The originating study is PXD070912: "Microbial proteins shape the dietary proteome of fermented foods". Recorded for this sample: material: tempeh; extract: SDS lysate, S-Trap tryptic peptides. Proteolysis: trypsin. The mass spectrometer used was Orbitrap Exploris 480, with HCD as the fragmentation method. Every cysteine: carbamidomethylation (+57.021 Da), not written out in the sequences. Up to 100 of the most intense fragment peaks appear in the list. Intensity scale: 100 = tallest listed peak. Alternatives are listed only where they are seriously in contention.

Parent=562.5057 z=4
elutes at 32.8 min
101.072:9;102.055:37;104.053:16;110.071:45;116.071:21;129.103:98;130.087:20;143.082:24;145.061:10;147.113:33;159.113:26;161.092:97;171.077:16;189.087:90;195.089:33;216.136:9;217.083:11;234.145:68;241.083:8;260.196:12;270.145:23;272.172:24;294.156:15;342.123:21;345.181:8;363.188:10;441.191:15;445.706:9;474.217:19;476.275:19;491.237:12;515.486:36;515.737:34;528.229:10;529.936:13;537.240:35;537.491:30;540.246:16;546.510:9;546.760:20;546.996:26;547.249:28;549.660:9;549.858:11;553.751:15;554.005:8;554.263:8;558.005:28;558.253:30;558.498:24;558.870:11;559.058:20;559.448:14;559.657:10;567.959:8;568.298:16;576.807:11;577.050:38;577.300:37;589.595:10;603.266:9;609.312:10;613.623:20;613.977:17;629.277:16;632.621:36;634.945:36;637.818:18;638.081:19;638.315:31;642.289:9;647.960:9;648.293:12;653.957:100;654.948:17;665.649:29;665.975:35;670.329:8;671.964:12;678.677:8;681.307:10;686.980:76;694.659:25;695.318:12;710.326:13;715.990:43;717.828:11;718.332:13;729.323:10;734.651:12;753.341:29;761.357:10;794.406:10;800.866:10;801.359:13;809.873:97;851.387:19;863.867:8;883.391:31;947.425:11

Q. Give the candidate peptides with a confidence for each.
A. TSVGHM[Oxidation]PSTKEEGHDFQESK
Confidence in the match: 98%

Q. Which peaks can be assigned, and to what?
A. 147.113 -> y1, 234.145 -> y2, 363.188 -> y3, 638.315 -> y5, 753.341 -> y6, 445.706 -> y7 2+, 947.425 -> y8, 474.217 -> y8 2+, 603.266 -> y10 2+, 717.828 -> y12 2+, 761.357 -> y13 2+, 809.873 -> y14 2+, 540.246 -> y14 3+, 883.391 -> y15 2+, 634.945 -> y16 3+, 653.957 -> y17 3+, 686.980 -> y18 3+, 515.486 -> y18 4+, 715.990 -> y19 3+, 189.087 -> b2, 345.181 -> b4, 629.277 -> b6, 537.240 -> b15 3+, 671.964 -> b18 3+, 129.103 -> y1-H2O, 130.087 -> y1-NH3, 216.136 -> y2-H2O, 800.866 -> y14-H2O 2+, 801.359 -> y14-NH3 2+, 851.387 -> y15-CH4SO 2+, 171.077 -> b2-H2O, 270.145 -> b3-H2O, 642.289 -> b12-NH3 2+, 161.092 -> a2, 546.510 -> parent-CH4SO 4+, 558.005 -> parent-H2O 4+, 558.253 -> parent-NH3 4+, 195.089 -> int GH, 217.083 -> int ES, 294.156 -> int VGH, 342.123 -> int GHM[Oxidation], 441.191 -> int VGHM[Oxidation], 101.072 -> Imm-Q, 102.055 -> Imm-E, 104.053 -> Imm-M, 110.071 -> Imm-H, 515.737 -> y18 4+ 13C, 546.760 -> parent-CH4SO 4+ 13C, 718.332 -> y12 2+ 13C